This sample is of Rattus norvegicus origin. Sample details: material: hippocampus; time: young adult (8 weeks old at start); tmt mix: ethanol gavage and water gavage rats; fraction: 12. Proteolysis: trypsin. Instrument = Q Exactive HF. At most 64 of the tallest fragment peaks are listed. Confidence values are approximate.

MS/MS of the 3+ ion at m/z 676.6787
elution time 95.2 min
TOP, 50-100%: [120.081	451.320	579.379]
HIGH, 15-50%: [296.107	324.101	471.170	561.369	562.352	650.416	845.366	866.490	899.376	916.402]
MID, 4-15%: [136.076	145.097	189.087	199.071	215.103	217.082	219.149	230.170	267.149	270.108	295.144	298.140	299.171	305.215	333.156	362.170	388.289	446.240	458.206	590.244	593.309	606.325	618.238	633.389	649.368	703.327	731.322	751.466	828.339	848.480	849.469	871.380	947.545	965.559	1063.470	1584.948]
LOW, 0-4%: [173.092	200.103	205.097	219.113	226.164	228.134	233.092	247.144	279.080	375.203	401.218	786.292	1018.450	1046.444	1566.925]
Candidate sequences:
#1 C[Carbamidomethyl]YFFLNAFVDTAQK[TMTpro], secure, 99%
Modified residues: carbamidomethylation on C1 and a TMTpro tag on K14
Formula: C89[13C]7H139N19[15N]2O25S
Error: -0.2 ppm
Explained intensity: 89%
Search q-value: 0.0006
From protein: Bleomycin hydrolase (Blmh, P70645)
Residues: 111-124
Observed mass: 2027.014 Da
Peaks accounted for: 451.32: y1 | 226.16: y1++ | 579.38: y2 | 650.42: y3 | 751.47: y4 | 866.49: y5 | 965.56: y6 | 324.10: b2 | 471.17: b3 | 618.24: b4 | 731.32: b5 | 845.37: b6 | 916.40: b7 | 1063.47: b8 | 561.37: y2-H2O | 562.35: y2-NH3 | 633.39: y3-NH3 | 848.48: y5-H2O | 849.47: y5-NH3 | 947.55: y6-H2O | 828.34: b6-NH3 | 899.38: b7-NH3 | 1046.44: b8-NH3 | 296.11: a2 | 590.24: a4 | 703.33: a5 | 145.10: internal-TA-CO | 173.09: internal-TA | 189.09: internal-DT-CO | 199.07: internal-DT-H2O | 200.10: internal-AQ | 215.10: internal-VD | 217.08: internal-DT | 219.11: internal-AF | 219.15: internal-FV-CO | 228.13: internal-LN | 247.14: internal-FV | 267.15: internal-FF-CO | 295.14: internal-FF | 299.17: internal-LNA | 333.16: internal-NAF | 362.17: internal-FVD | 375.20: internal-FLN | 446.24: internal-FLNA | 458.21: internal-YFF | 120.08: imm(F) | 136.08: imm(Y) | 305.22: intact tag